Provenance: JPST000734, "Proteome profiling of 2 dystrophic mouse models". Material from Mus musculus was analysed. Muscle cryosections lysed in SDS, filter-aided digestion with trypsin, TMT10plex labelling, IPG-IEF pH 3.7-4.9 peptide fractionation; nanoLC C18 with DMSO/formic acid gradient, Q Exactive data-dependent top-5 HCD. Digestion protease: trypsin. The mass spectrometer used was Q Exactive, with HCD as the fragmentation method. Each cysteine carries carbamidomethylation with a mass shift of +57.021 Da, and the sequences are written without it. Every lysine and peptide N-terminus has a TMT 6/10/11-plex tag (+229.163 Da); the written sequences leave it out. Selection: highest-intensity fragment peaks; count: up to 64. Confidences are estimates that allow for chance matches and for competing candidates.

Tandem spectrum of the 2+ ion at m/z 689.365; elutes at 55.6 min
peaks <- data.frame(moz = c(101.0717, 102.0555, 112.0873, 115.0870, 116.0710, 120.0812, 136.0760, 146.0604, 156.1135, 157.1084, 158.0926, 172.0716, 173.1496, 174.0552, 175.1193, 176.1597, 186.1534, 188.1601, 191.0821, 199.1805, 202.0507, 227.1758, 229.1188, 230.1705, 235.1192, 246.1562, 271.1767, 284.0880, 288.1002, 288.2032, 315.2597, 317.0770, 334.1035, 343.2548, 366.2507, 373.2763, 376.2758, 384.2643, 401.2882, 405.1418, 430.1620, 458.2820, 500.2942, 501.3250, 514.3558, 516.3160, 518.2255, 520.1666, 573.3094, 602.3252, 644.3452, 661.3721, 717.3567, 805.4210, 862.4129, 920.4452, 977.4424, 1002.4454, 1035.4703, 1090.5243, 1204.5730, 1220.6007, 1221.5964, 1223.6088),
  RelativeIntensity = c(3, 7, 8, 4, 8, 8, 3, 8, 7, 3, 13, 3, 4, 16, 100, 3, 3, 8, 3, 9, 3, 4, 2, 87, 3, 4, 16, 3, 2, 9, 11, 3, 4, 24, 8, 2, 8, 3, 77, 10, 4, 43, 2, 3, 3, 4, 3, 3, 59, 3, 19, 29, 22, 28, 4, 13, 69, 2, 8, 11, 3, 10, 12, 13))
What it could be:
1. LDDAW(+31.99)DLLR, fairly high
Cleavages seen: 8 of 8; Taxon: Mus musculus; Precursor neutral mass: 1376.715 Da
What each peak is:
ion	m/z
y1	175.1193
cleaved tag	230.1705
y3	401.2882
b6	977.4424
b3	573.3094
b2	458.2820
y6	805.4210
b1	343.2548
y5-NH3	717.3567
b4	644.3452
y2-NH3	271.1767
y1-NH3	158.0926
y7	920.4452
b7	1090.5243
a1	315.2597
internal-DAW(+31.99)	405.1418
y2	288.2032
internal-LL-CO	199.1805
imm. R-NH3	112.0873
y8	1035.4703
b5	862.4129
y4	516.3160
internal-W(+31.99)D	334.1035
internal-LL	227.1758
y3-NH3	384.2643
y1-H2O	157.1084
internal-DDAW(+31.99)	520.1666
internal-AW(+31.99)DL	518.2255
internal-DL	229.1188